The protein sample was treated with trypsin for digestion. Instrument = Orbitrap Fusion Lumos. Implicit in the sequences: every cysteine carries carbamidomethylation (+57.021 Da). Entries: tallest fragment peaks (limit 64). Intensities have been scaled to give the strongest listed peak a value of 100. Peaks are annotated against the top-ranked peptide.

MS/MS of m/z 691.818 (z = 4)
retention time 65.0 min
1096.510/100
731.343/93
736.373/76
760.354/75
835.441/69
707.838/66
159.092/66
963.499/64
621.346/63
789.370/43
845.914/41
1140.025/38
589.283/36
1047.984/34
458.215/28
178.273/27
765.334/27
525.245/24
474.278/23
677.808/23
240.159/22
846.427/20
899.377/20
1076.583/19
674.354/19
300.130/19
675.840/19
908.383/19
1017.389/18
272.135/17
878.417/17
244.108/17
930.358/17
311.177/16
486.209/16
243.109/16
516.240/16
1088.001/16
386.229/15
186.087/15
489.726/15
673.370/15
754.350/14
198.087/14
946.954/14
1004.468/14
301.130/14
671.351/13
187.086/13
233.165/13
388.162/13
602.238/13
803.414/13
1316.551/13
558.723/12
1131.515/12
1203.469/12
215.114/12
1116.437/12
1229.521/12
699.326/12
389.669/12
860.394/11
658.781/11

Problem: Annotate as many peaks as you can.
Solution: 474.28 y4, 621.35 y5 +F, 311.18 y5(2+), 736.37 y6 +D, 835.44 y7 +V, 963.50 y8 +Q, 1076.58 y9 +L, 946.95 y15(2+), 1004.47 y16(2+) +D, 1047.98 y17(2+) +S, 1096.51 y18(2+) +P, 731.34 y18(3+), 1140.03 y19(2+) +S, 760.35 y19(3+), 860.39 y22(3+) +GGW, 186.09 b3 +GGA, 243.11 b4 +G, 300.13 b5 +G, 486.21 b6 +W, 1088.00 y18-NH3(2+), 1131.52 y19-NH3(2+), 215.11 a4, 272.14 a5, 458.22 a6, 244.11 int(GW), 301.13 int(HY), 388.16 int(GGWS), 159.09 immonium W

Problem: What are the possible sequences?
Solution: GGAGGWSPSDSDHYQWLQVDFGNRK (0.99)

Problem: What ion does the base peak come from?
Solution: m/z: 1096.510 | Ion: y18(2+) | Description: the last 18 residues (PSDSDHYQWLQVDFGNRK), charge 2+